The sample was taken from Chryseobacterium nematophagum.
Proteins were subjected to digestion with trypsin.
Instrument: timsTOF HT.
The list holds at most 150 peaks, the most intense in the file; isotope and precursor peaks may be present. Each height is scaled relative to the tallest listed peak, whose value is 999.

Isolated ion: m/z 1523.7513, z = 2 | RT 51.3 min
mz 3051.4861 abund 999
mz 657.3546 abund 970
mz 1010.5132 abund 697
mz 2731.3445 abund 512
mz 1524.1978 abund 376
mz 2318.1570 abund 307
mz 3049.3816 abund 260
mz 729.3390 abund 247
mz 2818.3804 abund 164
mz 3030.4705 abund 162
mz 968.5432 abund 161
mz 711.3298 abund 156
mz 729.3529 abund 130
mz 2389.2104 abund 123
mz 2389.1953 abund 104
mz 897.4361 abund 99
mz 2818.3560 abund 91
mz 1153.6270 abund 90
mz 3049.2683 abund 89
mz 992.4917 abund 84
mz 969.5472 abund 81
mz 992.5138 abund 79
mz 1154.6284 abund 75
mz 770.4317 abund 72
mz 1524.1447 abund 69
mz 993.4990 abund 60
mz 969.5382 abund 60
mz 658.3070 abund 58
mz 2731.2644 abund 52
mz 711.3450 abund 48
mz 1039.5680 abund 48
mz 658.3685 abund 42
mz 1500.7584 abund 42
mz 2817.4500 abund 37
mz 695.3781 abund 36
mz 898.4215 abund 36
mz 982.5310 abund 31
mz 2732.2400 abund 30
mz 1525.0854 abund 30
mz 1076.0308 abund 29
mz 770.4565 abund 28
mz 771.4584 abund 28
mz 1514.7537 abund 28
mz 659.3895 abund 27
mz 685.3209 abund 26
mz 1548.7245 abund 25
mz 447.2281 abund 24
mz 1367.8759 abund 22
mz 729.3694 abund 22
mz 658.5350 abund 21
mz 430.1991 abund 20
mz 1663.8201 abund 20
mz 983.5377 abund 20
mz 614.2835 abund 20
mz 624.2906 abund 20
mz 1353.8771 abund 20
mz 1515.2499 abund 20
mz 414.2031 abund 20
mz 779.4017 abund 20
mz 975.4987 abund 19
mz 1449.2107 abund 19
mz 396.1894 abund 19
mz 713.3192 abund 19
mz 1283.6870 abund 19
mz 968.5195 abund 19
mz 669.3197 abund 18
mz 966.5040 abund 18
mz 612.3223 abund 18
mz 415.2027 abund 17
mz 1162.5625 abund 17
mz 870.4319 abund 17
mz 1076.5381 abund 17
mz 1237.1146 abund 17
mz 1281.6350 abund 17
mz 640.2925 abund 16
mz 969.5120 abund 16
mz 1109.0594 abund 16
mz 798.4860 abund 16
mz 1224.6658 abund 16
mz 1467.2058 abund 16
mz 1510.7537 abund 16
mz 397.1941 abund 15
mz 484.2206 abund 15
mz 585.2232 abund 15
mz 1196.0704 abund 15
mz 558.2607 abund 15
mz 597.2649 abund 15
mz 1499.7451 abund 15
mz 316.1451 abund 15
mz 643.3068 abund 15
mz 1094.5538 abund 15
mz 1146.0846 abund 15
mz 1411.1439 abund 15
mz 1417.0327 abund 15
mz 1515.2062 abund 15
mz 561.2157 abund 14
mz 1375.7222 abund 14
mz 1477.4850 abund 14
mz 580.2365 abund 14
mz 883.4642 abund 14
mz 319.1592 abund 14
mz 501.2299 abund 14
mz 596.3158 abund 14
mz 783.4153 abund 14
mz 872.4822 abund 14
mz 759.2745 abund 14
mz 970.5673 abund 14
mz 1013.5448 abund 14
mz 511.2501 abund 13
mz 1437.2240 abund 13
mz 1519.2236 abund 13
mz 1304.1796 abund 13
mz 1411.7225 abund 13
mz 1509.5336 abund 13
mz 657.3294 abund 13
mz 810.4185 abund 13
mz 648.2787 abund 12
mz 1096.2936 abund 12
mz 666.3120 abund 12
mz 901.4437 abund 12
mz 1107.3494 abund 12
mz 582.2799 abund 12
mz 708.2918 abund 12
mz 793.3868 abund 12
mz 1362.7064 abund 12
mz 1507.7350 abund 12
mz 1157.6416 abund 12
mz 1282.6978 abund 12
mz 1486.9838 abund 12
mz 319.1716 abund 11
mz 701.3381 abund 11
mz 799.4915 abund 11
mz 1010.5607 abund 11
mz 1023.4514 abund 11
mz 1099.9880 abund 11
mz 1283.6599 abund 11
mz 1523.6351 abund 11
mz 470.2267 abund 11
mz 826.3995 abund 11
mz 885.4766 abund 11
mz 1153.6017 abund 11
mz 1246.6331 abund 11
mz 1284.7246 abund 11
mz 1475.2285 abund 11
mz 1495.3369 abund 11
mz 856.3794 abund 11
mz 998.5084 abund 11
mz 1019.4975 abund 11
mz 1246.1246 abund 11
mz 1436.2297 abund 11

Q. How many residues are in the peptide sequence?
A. Peptide length = 31 residues.

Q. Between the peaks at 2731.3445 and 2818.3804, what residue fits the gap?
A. Between the peaks lies a gap of 87.0359, matching serine (S), for which the residue mass is 87.0320.

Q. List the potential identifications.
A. DISPGSTAPAIPYNYSMGAGGAPTIPLQDGK (prob. 99%)

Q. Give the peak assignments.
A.
316.1451	b(3)
319.1592	y(3)
430.1991	y(4)-NH3
447.2281	y(4)
470.2267	b(5)
511.2501	int(PLQDG)
640.2925	b(7)-H2O
657.3546	y(6)
658.3070	b(7)
711.3298	b(8)-H2O
729.3390	b(8)
770.4317	y(7)
826.3995	b(9)
897.4361	b(10)
968.5432	y(9)
969.5382	y(9)+i
969.5472	y(9)+i
992.5138	b(11)-H2O
1010.5132	b(11)
1039.5680	y(10)
1153.6270	y(12)
1154.6284	y(12)+i
1224.6658	y(13)
1237.1146	y(25)-NH3(2+)
1499.7451	y(16)
1514.7537	prec-H2O(2+)
1515.2062	prec-NH3(2+)
1515.2499	prec-H2O(2+)+i
2318.1570	y(23)
2389.1953	y(24)
2731.3445	y(28)
2818.3804	y(29)

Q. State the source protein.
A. Uncharacterized protein (D1632_06175, A0A3M7LB10), residues 50 to 80.

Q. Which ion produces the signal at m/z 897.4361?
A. At m/z 897.4361 the ion is b(10), which denotes the first 10 residues (DISPGSTAPA), charge 1+.